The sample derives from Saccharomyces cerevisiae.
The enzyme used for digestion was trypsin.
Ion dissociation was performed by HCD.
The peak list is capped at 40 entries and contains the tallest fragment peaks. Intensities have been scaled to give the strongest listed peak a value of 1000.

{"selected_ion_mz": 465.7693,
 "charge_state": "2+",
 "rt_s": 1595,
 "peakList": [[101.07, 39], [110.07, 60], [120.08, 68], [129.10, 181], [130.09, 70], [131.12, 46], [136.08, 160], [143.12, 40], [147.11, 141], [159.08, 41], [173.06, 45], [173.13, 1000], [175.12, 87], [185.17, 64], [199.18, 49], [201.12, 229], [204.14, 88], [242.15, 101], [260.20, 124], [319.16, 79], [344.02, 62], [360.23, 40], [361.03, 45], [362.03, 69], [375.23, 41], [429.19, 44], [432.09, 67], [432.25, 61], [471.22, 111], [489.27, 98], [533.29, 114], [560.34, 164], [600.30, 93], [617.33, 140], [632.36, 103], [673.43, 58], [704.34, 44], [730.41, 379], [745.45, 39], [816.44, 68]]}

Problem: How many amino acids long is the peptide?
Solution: A total of 8 residues.

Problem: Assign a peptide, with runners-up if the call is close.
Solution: SILQNDIK (high, 99%)

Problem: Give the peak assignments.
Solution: [(101.07, "immonium Q"), (129.10, "y1-H2O"), (130.09, "y1-NH3"), (147.11, "y1"), (173.13, "a2"), (201.12, "b2"), (242.15, "internal LQ"), (260.20, "y2"), (375.23, "y3"), (471.22, "internal LQND"), (489.27, "y4"), (600.30, "y5-NH3"), (617.33, "y5"), (730.41, "y6")]

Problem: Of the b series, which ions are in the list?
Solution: b2.

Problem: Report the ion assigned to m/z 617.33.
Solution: The ion observed at m/z 617.33 is y5. It represents the last 5 residues (QNDIK), charge 1+.